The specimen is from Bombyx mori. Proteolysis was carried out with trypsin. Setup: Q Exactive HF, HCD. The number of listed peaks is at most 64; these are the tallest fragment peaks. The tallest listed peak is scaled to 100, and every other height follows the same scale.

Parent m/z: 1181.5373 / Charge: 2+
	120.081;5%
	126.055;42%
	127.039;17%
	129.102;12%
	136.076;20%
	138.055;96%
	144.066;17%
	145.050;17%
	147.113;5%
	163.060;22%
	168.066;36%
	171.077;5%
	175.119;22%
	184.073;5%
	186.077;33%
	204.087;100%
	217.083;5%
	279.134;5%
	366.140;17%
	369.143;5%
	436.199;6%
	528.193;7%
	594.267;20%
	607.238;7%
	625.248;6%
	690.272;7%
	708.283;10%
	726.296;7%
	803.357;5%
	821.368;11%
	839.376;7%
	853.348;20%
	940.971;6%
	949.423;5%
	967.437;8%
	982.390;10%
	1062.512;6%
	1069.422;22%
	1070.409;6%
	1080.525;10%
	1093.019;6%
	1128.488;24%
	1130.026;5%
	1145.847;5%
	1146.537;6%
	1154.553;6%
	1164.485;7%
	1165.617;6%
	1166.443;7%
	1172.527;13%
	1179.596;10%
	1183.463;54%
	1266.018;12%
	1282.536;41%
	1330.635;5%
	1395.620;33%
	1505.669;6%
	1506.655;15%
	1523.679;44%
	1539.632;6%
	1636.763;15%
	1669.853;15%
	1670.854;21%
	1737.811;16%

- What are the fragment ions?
  y1+ +R at 175.119 | y3+ +TC(cam) at 436.199 | y5+ +SA at 594.267 | y8+ +GSD at 853.348 | y9+ +E at 982.390 | y10+ +S at 1069.422 | y11+ +N at 1183.463 | y12+ +V at 1282.536 | y13+ +L at 1395.620 | y14+ +Q at 1523.679 | y15+ +I at 1636.763 | y16+ +T at 1737.811 | b2+ +TD at 217.083 | b6+ at 625.248 | b7+ +T at 726.296 | b8+ +I at 839.376 | b9+ +Q at 967.437 | b10+ +L at 1080.525 | b11+ +V at 1179.596 | y11-NH3+ at 1166.443 | y14-H2O+ at 1505.669 | y14-NH3+ at 1506.655 | b6-H2O+ at 607.238 | b7-H2O+ at 708.283 | b8-H2O+ at 821.368 | b9-H2O+ at 949.423 | b10-H2O+ at 1062.512 | precursor-H2O++ at 1172.527 | immonium Y at 136.076

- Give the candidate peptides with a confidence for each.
  TDTGSYTIQLVNSEGSDSATC(cam)R
Posterior probability: 99%